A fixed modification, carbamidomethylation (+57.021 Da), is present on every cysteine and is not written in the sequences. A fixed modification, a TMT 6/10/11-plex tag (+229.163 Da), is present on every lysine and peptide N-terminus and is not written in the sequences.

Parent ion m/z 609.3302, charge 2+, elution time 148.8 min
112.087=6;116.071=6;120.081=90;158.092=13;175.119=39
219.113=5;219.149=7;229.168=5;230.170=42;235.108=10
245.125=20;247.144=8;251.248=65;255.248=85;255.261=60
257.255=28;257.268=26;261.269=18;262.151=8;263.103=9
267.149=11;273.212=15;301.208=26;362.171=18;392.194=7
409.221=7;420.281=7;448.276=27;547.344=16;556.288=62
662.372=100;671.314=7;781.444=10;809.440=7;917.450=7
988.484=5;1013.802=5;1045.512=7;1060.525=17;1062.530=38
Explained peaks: 112.087 (imm(R-NH3)) | 120.081 (imm(F)) | 158.092 (y1-NH3) | 175.119 (y1) | 219.149 (FV-CO internal) | 230.170 (intact tag) | 235.108 (FS internal) | 245.125 (y2-NH3) | 247.144 (FV internal) | 262.151 (y2) | 263.103 (DF internal) | 273.212 (a1) | 301.208 (b1) | 362.171 (FVD internal) | 392.194 (y3-NH3) | 409.221 (y3) | 420.281 (a2) | 448.276 (b2) | 547.344 (b3) | 556.288 (y4) | 662.372 (b4) | 671.314 (y5) | 781.444 (a5) | 809.440 (b5) | 917.450 (y7)
Best match: AFVDFFSR, very strong
Modifications: only the fixed ones | Molecular formula: C56[13C]4H85N12[15N]O14 | Bonds covered: 7 of 7 | Observed mass: 1216.646 Da

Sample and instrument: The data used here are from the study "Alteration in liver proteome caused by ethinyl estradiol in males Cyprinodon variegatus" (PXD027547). organism=Cyprinodon variegatus. Experimental condition: run type: fraction series; material: liver; sex: male; TMT mix: 5 ethinyl estradiol 100 ng/L pools and 5 solvent control (DMSO) pools; time: 7 days exposure. Protease used: trypsin. Note that the instrument was LTQ Orbitrap Elite.